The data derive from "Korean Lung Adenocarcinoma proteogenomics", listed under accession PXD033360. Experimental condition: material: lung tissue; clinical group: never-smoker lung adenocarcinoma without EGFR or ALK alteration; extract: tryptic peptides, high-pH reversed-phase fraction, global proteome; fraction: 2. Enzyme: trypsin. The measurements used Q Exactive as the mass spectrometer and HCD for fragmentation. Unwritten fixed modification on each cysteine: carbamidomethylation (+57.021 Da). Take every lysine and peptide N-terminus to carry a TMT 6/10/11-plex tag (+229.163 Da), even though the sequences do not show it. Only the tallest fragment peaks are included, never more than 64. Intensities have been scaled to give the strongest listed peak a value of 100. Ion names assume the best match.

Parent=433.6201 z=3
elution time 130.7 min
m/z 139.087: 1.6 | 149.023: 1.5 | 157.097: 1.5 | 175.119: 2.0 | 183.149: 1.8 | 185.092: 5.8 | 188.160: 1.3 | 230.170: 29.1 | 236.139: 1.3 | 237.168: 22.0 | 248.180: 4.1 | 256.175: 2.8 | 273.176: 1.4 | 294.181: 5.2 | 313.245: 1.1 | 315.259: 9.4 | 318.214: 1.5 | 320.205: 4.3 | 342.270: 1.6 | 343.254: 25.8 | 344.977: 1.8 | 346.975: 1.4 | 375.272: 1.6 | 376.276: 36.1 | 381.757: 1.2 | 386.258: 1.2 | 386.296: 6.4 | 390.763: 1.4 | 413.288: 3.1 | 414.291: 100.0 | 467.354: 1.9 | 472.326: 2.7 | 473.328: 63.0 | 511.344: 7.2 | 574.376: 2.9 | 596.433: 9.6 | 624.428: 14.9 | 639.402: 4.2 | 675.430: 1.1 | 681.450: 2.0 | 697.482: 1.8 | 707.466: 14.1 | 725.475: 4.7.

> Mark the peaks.
376.276 y1 | 473.328 y2 | 237.168 y2^2 | 574.376 y3 | 675.430 y4 | 343.254 b1 | 414.291 b2 | 511.344 b3 | 624.428 b4 | 725.475 b5 | 707.466 b5-H2O | 315.259 a1 | 386.296 a2 | 596.433 a4 | 697.482 a5 | 230.170 cleaved tag

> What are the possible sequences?
LAPLTTPK
Confidence: 0.99

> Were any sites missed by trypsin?
The peptide contains none.